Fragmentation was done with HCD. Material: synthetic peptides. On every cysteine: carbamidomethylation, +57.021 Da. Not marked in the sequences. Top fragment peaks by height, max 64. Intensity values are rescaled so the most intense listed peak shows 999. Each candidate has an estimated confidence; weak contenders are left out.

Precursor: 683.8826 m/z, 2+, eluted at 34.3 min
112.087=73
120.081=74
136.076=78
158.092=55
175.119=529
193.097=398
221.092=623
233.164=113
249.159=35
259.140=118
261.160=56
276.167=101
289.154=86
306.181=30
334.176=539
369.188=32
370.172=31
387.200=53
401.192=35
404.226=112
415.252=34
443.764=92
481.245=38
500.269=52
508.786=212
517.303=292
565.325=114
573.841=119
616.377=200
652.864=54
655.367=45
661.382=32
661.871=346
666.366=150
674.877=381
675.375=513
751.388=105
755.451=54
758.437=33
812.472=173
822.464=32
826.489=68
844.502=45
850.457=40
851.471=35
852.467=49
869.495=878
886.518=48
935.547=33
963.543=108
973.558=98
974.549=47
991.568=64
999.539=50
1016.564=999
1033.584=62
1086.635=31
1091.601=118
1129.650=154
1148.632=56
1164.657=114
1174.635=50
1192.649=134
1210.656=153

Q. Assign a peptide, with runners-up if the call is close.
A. GYIFGGRVLQTR [0.99]

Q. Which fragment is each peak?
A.
y9-NH3: 1016.564
y8-NH3: 869.495
b2: 221.092
b3: 334.176
y1: 175.119
precursor-NH3++: 675.375
a2: 193.097
precursor-H2O++: 674.877
y9-NH3++: 508.786
y5: 616.377
y7-NH3: 812.472
y10-NH3: 1129.650
b11: 1192.649
y10++: 573.841
y2-NH3: 259.140
b10: 1091.601
y10-NH3++: 565.325
a11: 1164.657
int. IF-CO: 233.164
y3: 404.226
b9: 963.543
b7: 751.388
y2: 276.167
y8++: 443.764
imm Y: 136.076
imm F: 120.081
imm R-NH3: 112.087
y9: 1033.584
int. IF: 261.160
y1-NH3: 158.092
y6-NH3: 755.451
y3-NH3: 387.200
b11-H2O: 1174.635
y8: 886.518
y11++: 655.367
b8: 850.457
b4: 481.245
y7++: 415.252
a9: 935.547
a8: 822.464
a3: 306.181

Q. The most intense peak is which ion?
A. The signal at m/z 1016.564 corresponds to y9-NH3, namely the last 9 residues (FGGRVLQTR), charge 1+ after loss of ammonia.

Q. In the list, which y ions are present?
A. y1, y2, y3, y5, y7, y8, y9, y10 and y11.